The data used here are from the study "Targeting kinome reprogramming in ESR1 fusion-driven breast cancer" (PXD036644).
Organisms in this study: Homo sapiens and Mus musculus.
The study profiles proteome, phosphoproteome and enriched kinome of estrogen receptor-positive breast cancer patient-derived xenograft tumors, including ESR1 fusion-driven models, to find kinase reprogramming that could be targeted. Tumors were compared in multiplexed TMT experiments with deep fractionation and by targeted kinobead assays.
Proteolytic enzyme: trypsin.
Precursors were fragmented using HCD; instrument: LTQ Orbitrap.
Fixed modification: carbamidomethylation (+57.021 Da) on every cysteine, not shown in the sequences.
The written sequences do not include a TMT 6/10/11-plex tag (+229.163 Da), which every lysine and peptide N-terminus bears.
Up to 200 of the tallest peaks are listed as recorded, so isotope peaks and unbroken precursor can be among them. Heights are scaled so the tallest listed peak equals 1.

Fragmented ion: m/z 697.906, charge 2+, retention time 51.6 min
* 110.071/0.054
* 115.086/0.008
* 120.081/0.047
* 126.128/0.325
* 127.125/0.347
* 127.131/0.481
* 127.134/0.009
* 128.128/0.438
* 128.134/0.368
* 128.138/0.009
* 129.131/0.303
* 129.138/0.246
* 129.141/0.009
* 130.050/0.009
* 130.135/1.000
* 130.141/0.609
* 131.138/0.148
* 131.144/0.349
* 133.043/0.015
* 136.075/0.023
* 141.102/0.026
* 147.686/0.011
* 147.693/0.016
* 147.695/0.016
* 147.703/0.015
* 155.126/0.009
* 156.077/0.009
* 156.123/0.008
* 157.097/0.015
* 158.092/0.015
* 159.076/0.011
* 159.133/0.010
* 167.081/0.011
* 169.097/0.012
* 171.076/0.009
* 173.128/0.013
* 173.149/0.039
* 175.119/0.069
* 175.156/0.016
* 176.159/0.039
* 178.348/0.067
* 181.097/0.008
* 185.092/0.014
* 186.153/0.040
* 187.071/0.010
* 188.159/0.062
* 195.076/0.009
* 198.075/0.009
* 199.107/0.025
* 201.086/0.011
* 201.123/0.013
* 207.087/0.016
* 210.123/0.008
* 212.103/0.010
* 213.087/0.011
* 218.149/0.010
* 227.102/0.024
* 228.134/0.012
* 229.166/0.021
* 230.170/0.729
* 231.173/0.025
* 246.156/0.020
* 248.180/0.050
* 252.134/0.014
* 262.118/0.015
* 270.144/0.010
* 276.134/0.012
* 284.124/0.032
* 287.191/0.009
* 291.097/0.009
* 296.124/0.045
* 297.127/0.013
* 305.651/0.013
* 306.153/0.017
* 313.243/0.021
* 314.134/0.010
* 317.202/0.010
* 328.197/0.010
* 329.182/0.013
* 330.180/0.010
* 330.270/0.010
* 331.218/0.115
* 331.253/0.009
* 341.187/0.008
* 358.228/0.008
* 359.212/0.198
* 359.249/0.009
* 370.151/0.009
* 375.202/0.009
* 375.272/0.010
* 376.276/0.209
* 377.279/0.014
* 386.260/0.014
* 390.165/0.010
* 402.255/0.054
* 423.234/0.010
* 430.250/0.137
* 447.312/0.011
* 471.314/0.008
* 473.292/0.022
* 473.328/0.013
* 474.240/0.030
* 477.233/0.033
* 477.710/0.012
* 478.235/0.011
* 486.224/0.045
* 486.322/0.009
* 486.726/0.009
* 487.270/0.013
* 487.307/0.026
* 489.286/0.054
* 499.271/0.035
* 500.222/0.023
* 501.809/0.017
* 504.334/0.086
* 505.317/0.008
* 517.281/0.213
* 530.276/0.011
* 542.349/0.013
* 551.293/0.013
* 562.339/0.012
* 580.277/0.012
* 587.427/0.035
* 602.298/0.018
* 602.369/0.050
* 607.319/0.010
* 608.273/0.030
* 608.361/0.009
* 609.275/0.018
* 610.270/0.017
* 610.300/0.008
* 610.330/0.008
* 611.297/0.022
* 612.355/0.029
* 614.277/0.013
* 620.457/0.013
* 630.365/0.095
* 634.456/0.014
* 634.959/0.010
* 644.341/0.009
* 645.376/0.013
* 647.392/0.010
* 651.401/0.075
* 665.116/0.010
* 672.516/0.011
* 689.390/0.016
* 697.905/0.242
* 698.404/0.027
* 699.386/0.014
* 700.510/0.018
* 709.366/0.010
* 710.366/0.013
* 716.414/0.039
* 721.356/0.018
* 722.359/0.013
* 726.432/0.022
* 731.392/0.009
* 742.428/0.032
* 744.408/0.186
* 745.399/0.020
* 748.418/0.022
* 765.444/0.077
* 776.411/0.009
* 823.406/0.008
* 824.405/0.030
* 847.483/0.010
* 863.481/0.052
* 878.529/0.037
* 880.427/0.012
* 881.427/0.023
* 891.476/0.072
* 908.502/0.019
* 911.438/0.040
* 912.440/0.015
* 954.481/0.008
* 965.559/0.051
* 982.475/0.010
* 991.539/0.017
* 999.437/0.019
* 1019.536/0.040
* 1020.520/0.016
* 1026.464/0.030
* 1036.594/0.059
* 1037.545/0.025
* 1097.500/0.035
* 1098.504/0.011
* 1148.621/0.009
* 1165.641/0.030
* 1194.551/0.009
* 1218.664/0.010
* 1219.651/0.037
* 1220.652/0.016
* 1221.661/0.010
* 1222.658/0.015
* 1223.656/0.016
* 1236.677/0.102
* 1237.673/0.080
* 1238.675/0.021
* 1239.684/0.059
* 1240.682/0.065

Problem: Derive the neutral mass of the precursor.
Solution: 1393.797 Da, found by subtracting 1.00728 from the m/z and multiplying the difference by 2.

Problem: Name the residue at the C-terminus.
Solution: Lysine (K).

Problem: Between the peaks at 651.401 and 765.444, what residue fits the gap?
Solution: The match is asparagine (N): gap 114.043, residue mass 114.043.

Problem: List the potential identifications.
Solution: EASLNFQK 99%

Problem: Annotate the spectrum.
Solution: 120.081 imm F, 126.128 tag reporter, 127.125 tag reporter, 127.131 tag reporter, 127.134 tag reporter, 128.128 tag reporter, 128.134 tag reporter, 128.138 tag reporter, 129.131 tag reporter, 129.138 tag reporter, 129.141 tag reporter, 130.135 tag reporter, 130.141 tag reporter, 131.138 tag reporter, 131.144 tag reporter, 159.076 AS internal, 173.128 SL-CO internal, 201.123 SL internal, 228.134 LN internal, 230.170 cleaved tag, 231.173 cleaved tag isotope, 262.118 NF internal, 276.134 FQ internal, 331.218 a(1), 359.212 b(1), 359.249 y(1)-NH3, 375.202 LNF internal, 376.276 y(1), 377.279 y(1) isotope, 402.255 a(2), 430.250 b(2), 486.322 y(2)-H2O, 487.307 y(2)-NH3, 489.286 a(3), 499.271 b(3)-H2O, 504.334 y(2), 517.281 b(3), 602.369 a(4), 612.355 b(4)-H2O, 630.365 b(4), 651.401 y(3), 689.390 precursor-NH3++, 697.905 precursor++, 698.404 precursor++ isotope, 716.414 a(5), 744.408 b(5), 748.418 y(4)-NH3, 765.444 y(4), 863.481 a(6), 878.529 y(5), 891.476 b(6), 965.559 y(6), 991.539 a(7), 1019.536 b(7), 1036.594 y(7)

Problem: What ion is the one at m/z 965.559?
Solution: At m/z 965.559 the ion is y(6), which denotes the last 6 residues (SLNFQK), charge 1+.

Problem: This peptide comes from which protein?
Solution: Centrosomal protein of 170 kDa protein B (CEP170B, Q9Y4F5, Homo sapiens), residues 1388 to 1395 (shared; other genes: 1).

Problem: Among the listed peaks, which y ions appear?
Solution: y1, y2, y3, y4, y5, y6 and y7.

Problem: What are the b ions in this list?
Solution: b1, b2, b3, b4, b5, b6 and b7.